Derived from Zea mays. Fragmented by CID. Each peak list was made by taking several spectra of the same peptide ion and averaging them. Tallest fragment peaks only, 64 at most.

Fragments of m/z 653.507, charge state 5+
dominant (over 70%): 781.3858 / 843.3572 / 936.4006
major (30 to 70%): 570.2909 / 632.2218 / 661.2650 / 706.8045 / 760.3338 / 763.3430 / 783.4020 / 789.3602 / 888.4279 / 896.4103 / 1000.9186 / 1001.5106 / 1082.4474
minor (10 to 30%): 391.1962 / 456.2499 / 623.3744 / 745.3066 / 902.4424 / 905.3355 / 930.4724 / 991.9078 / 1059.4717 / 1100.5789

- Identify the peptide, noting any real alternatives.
  VLKPGQC[Carbamidomethyl]FAVYEWC[Carbamidomethyl]ITDHYDPNNATHK, almost certain, 99%

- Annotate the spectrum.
  y4 (456.2499); y5 (570.2909); y7 (781.3858); y7²⁺ (391.1962); y8 (896.4103); y9 (1059.4717); y12²⁺ (706.8045); y13²⁺ (763.3430); y14²⁺ (843.3572); y15²⁺ (936.4006); y16²⁺ (1000.9186); y17²⁺ (1082.4474); b6 (623.3744); b7 (783.4020); b8 (930.4724); b9 (1001.5106); b10 (1100.5789); y16-H2O²⁺ (991.9078); internal-PGQC[Carbamidomethyl]FA (661.2650)

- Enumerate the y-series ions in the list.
  y4, y5, y7, y8, y9, y12, y13, y14, y15, y16 and y17.

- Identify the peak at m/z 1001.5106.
  You are looking at b9 at m/z 1001.5106, which corresponds to the first 9 residues (VLKPGQCFA), charge 1+.

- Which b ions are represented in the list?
  b6, b7, b8, b9 and b10.